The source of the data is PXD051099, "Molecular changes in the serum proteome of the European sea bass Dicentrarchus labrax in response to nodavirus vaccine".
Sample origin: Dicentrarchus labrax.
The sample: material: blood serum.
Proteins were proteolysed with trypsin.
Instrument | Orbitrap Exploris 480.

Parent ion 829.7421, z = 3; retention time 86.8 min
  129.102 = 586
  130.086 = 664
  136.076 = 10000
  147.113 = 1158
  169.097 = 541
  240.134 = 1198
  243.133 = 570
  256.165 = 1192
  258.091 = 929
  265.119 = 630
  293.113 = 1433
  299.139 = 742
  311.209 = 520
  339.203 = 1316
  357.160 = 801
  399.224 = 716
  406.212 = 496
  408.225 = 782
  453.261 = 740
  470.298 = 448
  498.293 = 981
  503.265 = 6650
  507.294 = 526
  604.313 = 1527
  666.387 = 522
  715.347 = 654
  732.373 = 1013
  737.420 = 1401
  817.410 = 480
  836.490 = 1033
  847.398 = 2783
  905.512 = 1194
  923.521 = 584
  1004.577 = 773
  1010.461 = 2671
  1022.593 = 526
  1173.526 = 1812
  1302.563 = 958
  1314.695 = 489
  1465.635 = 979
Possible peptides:
#1 VGVLQ[Deamidated]PAAVSVYEYYDQTPC[Carbamidomethyl]VK 95%
Modifications: deamidation on Q5 and carbamidomethylation on C20 | Molecular formula: C113H171N25O36S | Intensity explained: 93% | Bond coverage: 16 of 21 | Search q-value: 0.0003 | Taxon: Dicentrarchus labrax | Residues whose order the peaks leave open: V1-V3, L4-Q5, P6-A7, C20-V21
Peaks accounted for:
- 147.113: y(1)
- 406.212: y(3)
- 503.265: y(4)
- 604.313: y(5)
- 732.373: y(6)
- 847.398: y(7)
- 1010.461: y(8)
- 1173.526: y(9)
- 1302.563: y(10)
- 1465.635: y(11)
- 256.165: b(3)
- 498.293: b(5)
- 666.387: b(7)
- 737.420: b(8)
- 836.490: b(9)
- 923.521: b(10)
- 1022.593: b(11)
- 1314.695: b(13)
- 130.086: y(1)-NH3
- 715.347: y(6)-NH3
- 905.512: b(10)-H2O
- 1004.577: b(11)-H2O
- 129.102: a(2)
- 470.298: a(5)
- 169.097: PA internal
- 240.134: PAA internal
- 243.133: LQ[Deamidated] internal
- 258.091: PC[Carbamidomethyl] internal
- 265.119: YE-CO internal
- 293.113: YE internal
- 339.203: PAAV internal
- 357.160: PC[Carbamidomethyl]V internal
- 399.224: GVLQ[Deamidated] internal
- 136.076: Y immonium